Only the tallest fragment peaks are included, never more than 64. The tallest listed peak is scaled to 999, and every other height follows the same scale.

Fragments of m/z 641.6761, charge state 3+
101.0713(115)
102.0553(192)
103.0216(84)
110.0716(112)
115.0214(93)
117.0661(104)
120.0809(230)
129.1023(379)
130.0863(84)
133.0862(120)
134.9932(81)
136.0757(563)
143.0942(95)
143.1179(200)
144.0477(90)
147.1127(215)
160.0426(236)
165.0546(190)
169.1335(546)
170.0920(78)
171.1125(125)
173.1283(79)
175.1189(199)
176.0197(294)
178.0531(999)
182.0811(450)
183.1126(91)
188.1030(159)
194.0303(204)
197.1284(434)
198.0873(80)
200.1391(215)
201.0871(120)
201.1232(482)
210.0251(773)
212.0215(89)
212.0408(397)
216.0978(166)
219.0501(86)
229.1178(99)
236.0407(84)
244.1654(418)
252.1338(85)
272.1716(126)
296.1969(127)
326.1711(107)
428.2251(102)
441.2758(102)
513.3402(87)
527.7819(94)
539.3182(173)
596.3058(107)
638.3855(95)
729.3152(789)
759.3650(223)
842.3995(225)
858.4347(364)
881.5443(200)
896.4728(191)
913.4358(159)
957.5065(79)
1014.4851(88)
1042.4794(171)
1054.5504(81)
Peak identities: [(147.1127, "y1+"), (244.1654, "y2+"), (513.3402, "y5+"), (881.5443, "y9+"), (441.2758, "y9++"), (428.2251, "b3+"), (729.3152, "b6+"), (842.3995, "b7+"), (913.4358, "b8+"), (1042.4794, "b9+"), (129.1023, "y1-H2O+"), (130.0863, "y1-NH3+"), (1014.4851, "a9+"), (102.0553, "Imm-E")]
Plausible peptides:
#1 (+57.02)-RVDGEDIAEPTAVGLVPK, probability 25%
#2 anything else, probability 75%

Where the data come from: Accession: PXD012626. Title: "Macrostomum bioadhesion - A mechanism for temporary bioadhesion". Sampled organism(s): Macrostomum lignano. Sample details: strain: DV1; material: adhesive footprints. Protein cleavage by trypsin. The mass spectrometer used was Q Exactive, with HCD as the fragmentation method.